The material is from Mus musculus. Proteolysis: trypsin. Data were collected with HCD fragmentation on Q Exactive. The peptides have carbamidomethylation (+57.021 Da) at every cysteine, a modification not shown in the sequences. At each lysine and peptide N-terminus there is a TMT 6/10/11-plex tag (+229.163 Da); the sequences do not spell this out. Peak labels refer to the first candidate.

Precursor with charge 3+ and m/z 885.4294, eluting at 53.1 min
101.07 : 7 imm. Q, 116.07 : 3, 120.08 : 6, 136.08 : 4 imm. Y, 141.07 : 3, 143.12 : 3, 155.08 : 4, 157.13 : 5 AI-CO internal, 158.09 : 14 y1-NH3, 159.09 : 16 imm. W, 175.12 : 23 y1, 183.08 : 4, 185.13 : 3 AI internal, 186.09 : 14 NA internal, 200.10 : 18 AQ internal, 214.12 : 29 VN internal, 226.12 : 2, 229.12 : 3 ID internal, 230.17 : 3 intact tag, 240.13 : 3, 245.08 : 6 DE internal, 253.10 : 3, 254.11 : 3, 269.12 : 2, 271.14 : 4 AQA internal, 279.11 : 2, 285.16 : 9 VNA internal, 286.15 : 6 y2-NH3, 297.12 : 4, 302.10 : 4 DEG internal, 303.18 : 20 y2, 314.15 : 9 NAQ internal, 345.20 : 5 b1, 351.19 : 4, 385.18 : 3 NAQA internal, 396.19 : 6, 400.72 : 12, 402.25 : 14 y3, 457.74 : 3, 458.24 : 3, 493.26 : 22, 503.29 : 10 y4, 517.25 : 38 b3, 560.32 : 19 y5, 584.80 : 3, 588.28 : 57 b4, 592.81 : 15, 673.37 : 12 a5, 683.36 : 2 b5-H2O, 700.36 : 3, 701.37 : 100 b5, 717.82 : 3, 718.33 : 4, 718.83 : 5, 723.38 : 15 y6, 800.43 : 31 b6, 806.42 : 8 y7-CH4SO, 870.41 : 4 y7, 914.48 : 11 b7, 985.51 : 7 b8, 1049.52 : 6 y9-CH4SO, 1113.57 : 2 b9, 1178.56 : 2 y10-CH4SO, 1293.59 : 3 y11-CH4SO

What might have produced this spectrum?
1. DGDAIVNAQAIDEGWM[Oxidation]YGTVQR - 99%

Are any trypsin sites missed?
No, none.

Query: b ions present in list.
b1, b3, b4, b5, b6, b7, b8 and b9.